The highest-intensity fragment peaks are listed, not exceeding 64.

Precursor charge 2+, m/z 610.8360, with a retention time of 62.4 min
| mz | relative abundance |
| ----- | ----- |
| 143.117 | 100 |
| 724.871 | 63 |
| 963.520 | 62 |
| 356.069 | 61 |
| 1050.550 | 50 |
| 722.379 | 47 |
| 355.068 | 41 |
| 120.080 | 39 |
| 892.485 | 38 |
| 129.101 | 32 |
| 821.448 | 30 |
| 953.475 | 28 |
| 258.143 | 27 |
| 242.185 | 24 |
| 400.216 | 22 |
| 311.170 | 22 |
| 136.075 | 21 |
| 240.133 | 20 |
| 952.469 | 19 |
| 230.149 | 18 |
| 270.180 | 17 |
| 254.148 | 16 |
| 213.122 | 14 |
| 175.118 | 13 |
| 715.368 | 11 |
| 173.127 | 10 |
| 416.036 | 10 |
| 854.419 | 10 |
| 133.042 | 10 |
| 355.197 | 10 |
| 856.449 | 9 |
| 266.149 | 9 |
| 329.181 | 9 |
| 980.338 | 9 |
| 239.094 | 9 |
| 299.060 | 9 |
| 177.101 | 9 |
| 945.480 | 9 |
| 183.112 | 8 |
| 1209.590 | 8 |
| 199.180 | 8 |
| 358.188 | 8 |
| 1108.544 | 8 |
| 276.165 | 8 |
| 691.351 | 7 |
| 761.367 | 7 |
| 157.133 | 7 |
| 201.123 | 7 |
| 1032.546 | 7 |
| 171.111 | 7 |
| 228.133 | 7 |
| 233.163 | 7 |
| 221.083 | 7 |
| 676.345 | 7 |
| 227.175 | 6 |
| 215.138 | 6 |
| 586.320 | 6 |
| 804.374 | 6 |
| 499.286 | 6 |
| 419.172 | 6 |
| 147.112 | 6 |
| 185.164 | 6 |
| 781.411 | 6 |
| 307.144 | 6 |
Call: [Carbamidomethyl]-LSAAVTEAFVR (moderate, 80%)
Precursor neutral mass: 1219.657 Da
Ions assigned:
ion	m/z
imm F	120.080
a1	143.117
b1	171.111
internal VT-CO	173.127
y1	175.118
internal VT-H2O	183.112
internal VT	201.123
a2	230.149
b2-H2O	240.133
b2	258.143
y5^2+	311.170
b3	329.181
b4	400.216
b5	499.286
y6	722.379
y7	821.448
y8	892.485
y9	963.520
y10-H2O	1032.546
y10	1050.550

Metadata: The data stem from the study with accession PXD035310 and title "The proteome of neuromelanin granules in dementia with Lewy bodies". The sample was taken from Homo sapiens. Peptides were produced with trypsin as the protease. Tandem mass spectra were obtained on Orbitrap Fusion Lumos by means of HCD fragmentation.